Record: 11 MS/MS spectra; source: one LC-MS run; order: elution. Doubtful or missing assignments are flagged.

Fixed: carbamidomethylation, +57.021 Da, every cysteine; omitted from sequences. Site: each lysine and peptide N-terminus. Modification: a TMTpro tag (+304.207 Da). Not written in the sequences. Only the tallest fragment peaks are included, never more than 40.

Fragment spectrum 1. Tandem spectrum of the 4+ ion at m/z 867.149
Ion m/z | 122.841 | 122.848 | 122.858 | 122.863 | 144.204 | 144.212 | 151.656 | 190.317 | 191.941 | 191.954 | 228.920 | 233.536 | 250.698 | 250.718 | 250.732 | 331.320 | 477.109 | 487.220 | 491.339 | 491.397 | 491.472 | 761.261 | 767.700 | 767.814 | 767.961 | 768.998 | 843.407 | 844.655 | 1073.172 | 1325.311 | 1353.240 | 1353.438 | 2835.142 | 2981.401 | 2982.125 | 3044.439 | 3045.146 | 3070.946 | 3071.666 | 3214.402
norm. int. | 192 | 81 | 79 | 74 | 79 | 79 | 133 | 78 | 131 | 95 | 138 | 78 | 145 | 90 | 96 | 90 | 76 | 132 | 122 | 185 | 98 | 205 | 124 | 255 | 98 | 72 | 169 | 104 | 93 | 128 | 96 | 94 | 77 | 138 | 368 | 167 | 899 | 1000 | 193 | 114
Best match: no confident match

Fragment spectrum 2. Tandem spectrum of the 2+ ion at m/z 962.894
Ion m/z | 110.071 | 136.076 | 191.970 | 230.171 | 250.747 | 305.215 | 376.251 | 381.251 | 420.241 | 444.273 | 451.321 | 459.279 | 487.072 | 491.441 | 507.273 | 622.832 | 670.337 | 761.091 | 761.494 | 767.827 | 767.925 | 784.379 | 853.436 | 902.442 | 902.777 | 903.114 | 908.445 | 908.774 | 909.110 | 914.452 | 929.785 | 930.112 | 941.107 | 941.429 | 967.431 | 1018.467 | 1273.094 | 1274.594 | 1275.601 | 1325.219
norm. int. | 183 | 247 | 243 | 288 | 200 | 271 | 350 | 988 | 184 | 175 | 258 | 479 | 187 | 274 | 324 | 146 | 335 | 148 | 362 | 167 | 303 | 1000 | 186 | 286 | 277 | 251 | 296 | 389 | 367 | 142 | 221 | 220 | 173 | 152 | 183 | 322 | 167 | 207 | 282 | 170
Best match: no confident match

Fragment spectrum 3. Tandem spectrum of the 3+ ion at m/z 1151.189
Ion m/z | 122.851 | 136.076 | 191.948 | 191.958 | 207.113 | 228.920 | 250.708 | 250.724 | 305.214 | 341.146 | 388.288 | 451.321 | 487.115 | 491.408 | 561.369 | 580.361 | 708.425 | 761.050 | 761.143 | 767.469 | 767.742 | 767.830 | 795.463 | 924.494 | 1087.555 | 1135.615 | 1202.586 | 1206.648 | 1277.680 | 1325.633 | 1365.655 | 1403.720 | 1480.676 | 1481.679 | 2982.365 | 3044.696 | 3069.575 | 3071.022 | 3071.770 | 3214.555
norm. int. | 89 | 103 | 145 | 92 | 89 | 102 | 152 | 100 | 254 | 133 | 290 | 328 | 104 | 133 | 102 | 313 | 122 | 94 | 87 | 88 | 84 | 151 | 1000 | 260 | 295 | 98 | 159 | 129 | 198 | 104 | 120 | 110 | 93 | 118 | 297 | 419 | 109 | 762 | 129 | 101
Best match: no confident match

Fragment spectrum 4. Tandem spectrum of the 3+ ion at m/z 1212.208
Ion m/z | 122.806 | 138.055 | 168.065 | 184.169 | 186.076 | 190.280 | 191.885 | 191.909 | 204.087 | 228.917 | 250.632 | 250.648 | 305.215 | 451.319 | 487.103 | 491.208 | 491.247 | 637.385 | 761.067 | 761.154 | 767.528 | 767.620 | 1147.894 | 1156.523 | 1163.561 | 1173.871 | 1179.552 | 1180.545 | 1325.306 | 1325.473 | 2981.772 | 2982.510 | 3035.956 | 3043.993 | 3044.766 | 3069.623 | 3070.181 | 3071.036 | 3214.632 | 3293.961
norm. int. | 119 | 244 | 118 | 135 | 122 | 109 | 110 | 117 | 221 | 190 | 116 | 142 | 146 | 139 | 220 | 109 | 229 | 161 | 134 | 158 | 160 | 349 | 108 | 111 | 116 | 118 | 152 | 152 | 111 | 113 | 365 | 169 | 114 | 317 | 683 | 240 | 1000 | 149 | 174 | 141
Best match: not identified

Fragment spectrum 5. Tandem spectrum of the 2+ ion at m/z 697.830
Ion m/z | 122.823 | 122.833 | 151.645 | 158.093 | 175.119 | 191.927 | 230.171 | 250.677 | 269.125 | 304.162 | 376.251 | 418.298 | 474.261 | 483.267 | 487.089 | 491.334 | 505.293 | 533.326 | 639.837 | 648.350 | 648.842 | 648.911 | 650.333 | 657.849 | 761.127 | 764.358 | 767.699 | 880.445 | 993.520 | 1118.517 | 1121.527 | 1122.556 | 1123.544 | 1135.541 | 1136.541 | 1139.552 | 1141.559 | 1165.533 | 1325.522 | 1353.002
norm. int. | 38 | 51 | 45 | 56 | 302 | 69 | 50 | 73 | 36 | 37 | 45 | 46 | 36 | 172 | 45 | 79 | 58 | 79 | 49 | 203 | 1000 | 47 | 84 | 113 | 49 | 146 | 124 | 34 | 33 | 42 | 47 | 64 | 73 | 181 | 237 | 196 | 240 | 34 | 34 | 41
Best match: LDDYS[+79.9663]LER
Conf.: uncertain
Peak identities: 648.84 (precursor-H3PO4++); 175.12 (y1+); 648.35 (b3+); 764.36 (y6-H3PO4+); 533.33 (b2+); 1122.56 (b7-H3PO4+); 158.09 (y1-NH3+); 418.30 (b1+); 304.16 (y2+); 880.45 (b5-H3PO4+); 993.52 (b6-H3PO4+)

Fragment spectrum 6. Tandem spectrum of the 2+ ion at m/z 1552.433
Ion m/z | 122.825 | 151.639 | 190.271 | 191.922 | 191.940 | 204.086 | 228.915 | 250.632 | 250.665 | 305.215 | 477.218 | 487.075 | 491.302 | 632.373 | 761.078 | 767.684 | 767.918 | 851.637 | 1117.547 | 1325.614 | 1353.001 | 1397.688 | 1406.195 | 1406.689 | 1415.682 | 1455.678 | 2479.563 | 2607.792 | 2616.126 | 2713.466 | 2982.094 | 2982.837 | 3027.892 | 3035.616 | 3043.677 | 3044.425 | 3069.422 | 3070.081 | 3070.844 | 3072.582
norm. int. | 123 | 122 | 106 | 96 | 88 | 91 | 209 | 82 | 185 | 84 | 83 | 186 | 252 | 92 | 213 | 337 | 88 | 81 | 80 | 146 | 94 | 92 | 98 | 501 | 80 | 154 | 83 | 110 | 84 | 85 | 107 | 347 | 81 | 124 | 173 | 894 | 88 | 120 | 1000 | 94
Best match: unknown

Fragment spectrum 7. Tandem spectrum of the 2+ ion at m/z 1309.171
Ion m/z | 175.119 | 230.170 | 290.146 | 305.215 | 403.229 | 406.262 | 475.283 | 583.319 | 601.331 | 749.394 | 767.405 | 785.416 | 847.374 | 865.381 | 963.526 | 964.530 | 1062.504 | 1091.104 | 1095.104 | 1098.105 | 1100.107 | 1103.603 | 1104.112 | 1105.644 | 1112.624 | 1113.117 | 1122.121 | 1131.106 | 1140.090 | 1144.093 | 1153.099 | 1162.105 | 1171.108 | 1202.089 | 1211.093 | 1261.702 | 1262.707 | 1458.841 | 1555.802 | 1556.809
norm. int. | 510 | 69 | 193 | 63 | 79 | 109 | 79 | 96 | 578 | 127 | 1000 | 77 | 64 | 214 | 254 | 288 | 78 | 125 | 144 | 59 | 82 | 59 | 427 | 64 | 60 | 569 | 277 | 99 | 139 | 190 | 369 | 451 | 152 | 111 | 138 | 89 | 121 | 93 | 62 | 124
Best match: T[+79.9663]RGINLSCIRTCVVVAEER
Conf.: outside chance
Alternative assignments: AQM[+15.9949]ALWT[+79.9663]VLAAPLLM[+15.9949]STDLR (outside chance)
Peak identities (best match): 175.12 (y1+); 1062.50 (y9+); 305.22 (tag ion); 1555.80 (b10+)

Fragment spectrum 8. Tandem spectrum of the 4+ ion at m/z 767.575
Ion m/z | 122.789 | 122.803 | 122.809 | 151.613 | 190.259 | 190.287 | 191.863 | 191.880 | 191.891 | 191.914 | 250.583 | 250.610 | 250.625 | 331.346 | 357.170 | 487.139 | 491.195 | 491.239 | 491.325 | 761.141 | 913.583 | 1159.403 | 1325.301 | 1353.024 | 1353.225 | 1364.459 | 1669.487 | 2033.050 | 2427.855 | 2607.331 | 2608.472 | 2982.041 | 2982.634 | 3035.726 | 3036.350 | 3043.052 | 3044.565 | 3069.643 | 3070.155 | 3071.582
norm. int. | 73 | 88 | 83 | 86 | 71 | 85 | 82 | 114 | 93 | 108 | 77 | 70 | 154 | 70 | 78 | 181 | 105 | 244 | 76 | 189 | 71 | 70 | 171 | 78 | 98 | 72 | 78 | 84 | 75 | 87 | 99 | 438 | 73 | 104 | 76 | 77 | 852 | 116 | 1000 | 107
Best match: no confident match

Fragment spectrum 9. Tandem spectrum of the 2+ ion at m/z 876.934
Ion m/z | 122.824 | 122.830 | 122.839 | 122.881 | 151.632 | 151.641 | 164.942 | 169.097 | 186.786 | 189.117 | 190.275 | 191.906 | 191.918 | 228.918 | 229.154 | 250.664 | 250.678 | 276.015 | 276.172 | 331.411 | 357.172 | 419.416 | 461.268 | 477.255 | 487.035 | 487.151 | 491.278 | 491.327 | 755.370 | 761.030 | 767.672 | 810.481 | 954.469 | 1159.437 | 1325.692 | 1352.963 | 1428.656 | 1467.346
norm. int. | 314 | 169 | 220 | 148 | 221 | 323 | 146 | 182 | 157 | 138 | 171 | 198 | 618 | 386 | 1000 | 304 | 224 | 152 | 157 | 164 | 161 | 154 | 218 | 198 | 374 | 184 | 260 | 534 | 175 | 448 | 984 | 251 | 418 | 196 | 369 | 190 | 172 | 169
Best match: none found

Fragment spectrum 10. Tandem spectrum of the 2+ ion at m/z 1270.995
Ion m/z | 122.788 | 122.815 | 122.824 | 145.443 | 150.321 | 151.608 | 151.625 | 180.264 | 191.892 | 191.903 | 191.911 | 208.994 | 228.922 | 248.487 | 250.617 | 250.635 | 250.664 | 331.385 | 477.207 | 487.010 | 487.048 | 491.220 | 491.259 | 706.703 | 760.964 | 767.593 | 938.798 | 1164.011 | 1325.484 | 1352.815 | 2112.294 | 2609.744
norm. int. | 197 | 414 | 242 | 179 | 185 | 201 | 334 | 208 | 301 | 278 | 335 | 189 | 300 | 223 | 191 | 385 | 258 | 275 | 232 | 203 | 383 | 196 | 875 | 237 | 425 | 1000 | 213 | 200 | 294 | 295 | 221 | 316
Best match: no confident match

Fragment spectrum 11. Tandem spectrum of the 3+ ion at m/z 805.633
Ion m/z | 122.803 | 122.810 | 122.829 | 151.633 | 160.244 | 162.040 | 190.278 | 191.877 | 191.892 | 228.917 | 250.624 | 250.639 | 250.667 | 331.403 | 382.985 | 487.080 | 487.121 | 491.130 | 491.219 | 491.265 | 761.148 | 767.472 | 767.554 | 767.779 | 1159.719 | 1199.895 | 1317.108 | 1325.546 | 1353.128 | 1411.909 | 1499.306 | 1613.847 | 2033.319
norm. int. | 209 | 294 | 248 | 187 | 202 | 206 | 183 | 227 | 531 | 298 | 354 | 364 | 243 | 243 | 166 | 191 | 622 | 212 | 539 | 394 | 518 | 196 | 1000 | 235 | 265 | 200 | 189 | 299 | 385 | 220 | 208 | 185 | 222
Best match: no confident match

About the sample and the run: Sampled organism(s): Mus musculus. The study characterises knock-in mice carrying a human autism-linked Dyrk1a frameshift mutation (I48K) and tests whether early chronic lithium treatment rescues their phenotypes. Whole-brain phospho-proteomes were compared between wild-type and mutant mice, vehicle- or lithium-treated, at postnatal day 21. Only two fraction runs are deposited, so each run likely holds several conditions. Whole brains snap-frozen, trypsin-digested, fractionated by solid-phase extraction; phosphopeptides enriched by site-specific antibody immunoaffinity (protein A beads); LC-MS/MS on Orbitrap Fusion. Conditions of this sample: material: whole brain; time: postnatal day 21; extract: phosphopeptide immunoaffinity enrichment. Digestion: trypsin. MS/MS on Orbitrap Fusion, fragmentation by HCD.